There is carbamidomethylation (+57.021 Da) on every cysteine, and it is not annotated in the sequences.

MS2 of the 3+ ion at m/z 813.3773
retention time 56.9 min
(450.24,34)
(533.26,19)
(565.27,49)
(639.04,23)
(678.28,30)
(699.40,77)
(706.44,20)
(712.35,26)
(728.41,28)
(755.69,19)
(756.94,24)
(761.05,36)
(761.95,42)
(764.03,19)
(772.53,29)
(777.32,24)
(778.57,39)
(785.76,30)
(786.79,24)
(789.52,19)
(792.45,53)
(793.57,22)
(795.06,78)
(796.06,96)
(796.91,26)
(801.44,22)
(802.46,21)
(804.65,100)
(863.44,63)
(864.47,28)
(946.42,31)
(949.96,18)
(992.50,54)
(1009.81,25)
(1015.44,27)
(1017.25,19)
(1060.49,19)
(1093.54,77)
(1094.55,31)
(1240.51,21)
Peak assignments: 946.42 y10, 1060.49 y11 +N, 639.04 y13++ +SE, 712.35 y14++ +F, 761.95 y15++ +V, 1015.44 b10, 1017.25 b20++
First choice: STVDPSTEVVFSENPDSAAVDSGK - 0.60

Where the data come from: Only two runs are present: one labelled as a control and one labelled 'PDSSalt', probably a salt treatment or a different sample type. Proteins were cut into peptides with trypsin. Precursor fragmentation: CID. Fragment masses are of low resolution, good to about 0.5 m/z.